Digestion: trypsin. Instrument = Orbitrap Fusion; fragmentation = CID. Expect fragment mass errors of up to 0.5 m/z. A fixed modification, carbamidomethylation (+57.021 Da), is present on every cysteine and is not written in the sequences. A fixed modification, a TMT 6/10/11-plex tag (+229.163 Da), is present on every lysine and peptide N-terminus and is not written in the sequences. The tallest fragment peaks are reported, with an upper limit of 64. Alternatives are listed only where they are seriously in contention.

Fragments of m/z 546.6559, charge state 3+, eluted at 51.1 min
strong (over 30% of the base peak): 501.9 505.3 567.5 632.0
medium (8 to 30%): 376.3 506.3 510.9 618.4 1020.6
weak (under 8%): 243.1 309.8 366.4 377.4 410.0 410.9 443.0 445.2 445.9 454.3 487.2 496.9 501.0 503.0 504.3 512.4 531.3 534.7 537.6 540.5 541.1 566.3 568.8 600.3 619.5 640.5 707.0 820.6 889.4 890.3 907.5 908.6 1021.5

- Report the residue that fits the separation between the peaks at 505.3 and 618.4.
  The peaks are 113.1 apart, matching leucine or isoleucine (L/I) with residue mass 113.1.

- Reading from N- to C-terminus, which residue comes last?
  The residue is lysine (K).

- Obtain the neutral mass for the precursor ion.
  Result 1636.946 Da; calc: (m/z − 1.00728) × 3.

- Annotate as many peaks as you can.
  - y1, 376.3
- y2, 505.3
- y3, 618.4
- y3 2+, 309.8
- y4 2+, 366.4
- y5 2+, 410.0
- b5, 820.6
- b5 2+, 410.9
- b6, 907.5
- b6 2+, 454.3
- b7, 1020.6
- b7 2+, 510.9
- b8 2+, 567.5
- b9 2+, 632.0
- b6-H2O, 889.4
- b7-H2O 2+, 501.9
- y1 M+1, 377.4
- y2 M+1, 506.3
- y3 M+1, 619.5
- b6-H2O M+1, 890.3
- b6 M+1, 908.6
- b7 M+1, 1021.5

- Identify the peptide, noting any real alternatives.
  1) TNDFLSLLEK (confident)

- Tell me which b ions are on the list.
  b5, b6, b7, b8 and b9.

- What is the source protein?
  Histone acetyltransferase type B catalytic subunit (HAT1, O14929), residues 123 to 132.

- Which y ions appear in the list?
  y1, y2, y3, y4 and y5.